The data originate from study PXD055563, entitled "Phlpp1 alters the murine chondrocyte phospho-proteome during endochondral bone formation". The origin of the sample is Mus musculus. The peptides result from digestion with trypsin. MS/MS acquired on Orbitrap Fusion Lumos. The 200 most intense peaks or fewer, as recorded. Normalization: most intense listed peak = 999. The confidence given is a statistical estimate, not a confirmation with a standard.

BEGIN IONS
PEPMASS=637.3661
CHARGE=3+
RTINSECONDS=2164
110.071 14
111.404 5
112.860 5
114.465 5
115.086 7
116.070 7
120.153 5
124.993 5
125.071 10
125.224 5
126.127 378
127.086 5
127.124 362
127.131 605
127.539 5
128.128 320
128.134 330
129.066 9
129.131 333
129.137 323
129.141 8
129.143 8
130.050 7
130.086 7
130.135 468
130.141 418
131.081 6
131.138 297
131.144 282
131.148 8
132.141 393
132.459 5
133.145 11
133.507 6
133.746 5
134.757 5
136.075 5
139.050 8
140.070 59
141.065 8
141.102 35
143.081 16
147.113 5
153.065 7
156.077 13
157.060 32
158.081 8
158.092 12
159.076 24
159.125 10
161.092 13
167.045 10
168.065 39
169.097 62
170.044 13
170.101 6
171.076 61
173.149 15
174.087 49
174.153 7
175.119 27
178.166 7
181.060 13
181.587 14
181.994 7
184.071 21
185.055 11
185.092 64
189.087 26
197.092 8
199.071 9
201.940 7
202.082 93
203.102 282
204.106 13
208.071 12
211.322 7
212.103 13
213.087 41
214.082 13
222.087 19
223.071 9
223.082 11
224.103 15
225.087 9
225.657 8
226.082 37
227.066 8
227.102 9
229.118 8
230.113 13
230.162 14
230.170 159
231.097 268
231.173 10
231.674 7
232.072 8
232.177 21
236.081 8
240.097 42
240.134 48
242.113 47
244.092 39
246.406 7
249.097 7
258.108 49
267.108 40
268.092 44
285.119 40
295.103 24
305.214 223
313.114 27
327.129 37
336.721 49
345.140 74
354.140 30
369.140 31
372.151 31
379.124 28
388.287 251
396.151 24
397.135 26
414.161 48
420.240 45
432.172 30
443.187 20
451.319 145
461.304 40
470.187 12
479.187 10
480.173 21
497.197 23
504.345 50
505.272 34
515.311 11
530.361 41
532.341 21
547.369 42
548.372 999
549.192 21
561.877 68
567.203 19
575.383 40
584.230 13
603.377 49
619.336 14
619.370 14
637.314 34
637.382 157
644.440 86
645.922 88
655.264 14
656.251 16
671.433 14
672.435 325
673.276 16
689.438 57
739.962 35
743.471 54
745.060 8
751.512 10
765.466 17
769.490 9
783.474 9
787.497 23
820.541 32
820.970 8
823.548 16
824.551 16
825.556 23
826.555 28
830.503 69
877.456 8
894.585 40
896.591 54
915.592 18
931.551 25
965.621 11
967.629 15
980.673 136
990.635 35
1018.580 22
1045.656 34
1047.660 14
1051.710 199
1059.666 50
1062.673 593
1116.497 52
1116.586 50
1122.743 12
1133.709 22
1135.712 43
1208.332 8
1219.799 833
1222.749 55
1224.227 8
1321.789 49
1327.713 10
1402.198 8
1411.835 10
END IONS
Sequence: TENSTSAPAAK[+304.2071]PK[+304.2071] [very high]
Molecular formula: C70[13C]14H142N18[15N]4O27 | Calculated monoisotopic mass: 1909.0766 Da | Precursor error: -0.1 ppm | Bonds covered: 11 of 12 | Order not fixed by the main ion series: T1-E2
Annotation:
115.086  AA-CO internal
126.127  reporter ion
127.124  reporter ion
127.131  reporter ion
128.128  reporter ion
128.134  reporter ion
129.131  reporter ion
129.137  reporter ion
129.141  reporter ion
129.143  reporter ion
130.135  reporter ion
130.141  reporter ion
131.081  SA-CO internal
131.138  reporter ion
131.144  reporter ion
131.148  reporter ion
132.141  reporter ion
133.145  reporter ion
141.065  SA-H2O internal
141.102  AP-CO internal
143.081  AA internal
159.076  SA internal
161.092  ST-CO internal
169.097  AP internal
170.101  AP internal+i
171.076  ST-H2O internal
174.087  NS-CO internal
184.071  NS-H2O internal
189.087  ST internal
202.082  NS internal
203.102  a2
204.106  a2+i
213.087  b2-H2O
226.082  EN-H2O internal
231.097  b2
240.134  APA internal
244.092  EN internal
305.214  whole tag
327.129  b3-H2O
345.140  b3
414.161  b4-H2O
432.172  b4
451.319  y1
504.345  AK[+304.2071] internal
530.361  y2-H2O
548.372  y2
561.877  y5^2
575.383  AAK[+304.2071] internal
645.922  y7^2
672.435  PAAK[+304.2071] internal
673.276  b7-H2O
689.438  y8^2
739.962  y9^2
769.490  PAAK[+304.2071]P internal
783.474  y10^2
980.673  y3
1051.710  y4
1122.743  y5
1219.799  y6